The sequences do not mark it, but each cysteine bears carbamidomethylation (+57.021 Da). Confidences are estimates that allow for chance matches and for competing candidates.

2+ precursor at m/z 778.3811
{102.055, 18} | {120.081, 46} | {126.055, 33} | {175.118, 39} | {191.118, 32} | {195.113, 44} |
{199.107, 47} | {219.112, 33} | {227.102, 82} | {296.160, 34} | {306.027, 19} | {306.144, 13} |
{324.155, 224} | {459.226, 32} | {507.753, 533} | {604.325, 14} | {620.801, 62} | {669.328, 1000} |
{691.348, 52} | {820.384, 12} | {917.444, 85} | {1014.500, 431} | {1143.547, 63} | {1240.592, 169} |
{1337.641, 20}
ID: FAPPEPPESWSGVR
ID confidence: 0.99
Calculated mass: 1554.7467 Da
Matched intensity: 97%
Bonds covered: 9 of 13
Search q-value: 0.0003
Protein: Cocaine esterase (CES2, O00748)
Location: 73-86
Organism: Homo sapiens
Measured neutral mass: 1554.748 Da
Order not fixed by the main ion series: F1-A2, W10-V13
Fragment assignments: 102.055: imm(E); 120.081: imm(F); 175.118: y1; 191.118: a2; 195.113: internal PP; 199.107: internal PE-CO; 219.112: b2; 227.102: internal PE; 306.144: internal PPE-H2O; 324.155: internal PPE; 459.226: y8²⁺; 507.753: y9²⁺; 604.325: y5; 620.801: y11²⁺; 669.328: y12²⁺; 691.348: y6; 820.384: y7; 917.444: y8; 1014.500: y9; 1143.547: y10; 1240.592: y11; 1337.641: y12

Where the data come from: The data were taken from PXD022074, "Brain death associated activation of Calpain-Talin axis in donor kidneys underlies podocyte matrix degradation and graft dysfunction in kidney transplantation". Taxonomy: Homo sapiens. Sample conditions: run type: fraction series; material: kidney cortex biopsy, pooled; fraction: gel slice 12. Protein cleavage by trypsin. Spectrometer: Q Exactive HF.